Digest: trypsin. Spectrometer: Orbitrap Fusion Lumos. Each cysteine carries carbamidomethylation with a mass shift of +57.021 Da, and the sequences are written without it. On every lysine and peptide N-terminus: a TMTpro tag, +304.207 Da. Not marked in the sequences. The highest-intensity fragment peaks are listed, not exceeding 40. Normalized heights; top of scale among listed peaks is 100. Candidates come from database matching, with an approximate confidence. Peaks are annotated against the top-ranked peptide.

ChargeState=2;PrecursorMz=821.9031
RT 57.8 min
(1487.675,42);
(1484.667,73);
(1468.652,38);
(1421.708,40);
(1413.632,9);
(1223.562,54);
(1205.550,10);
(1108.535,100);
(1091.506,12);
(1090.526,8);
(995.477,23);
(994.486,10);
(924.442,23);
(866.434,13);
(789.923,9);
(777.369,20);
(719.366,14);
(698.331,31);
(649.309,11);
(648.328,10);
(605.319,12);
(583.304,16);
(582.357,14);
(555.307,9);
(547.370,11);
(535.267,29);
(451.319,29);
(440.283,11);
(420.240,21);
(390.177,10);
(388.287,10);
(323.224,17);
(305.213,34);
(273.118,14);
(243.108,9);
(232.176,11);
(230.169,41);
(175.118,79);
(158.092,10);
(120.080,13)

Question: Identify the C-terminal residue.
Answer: Arginine (R)

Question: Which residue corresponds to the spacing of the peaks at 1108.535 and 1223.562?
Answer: Between the peaks lies a gap of 115.027, matching asparagine (N) with deamidation, for which the residue mass is 115.027.

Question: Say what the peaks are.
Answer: 175.12 y1, 648.33 y6, 719.37 y7, 866.43 y8, 994.49 y9, 1108.54 y10, 1223.56 y11, 420.24 b1, 535.27 b2, 649.31 b3, 777.37 b4, 924.44 b5, 995.48 b6, 158.09 y1-NH3, 273.12 y2-NH3, 1090.53 y10-H2O, 1091.51 y10-NH3, 1205.55 y11-H2O, 243.11 internal NQ, 390.18 internal NQF, 120.08 F immonium, 305.21 intact tag

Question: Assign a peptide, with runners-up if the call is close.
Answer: DN[Deamidated]NQFASASLDR (confident)

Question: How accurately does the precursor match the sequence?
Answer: Calculated m/z 821.9032 implies an error of -0.2 ppm.

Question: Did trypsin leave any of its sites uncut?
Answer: The peptide contains none.

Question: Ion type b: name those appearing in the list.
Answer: b1, b2, b3, b4, b5 and b6.

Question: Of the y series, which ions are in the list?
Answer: y1, y6, y7, y8, y9, y10 and y11.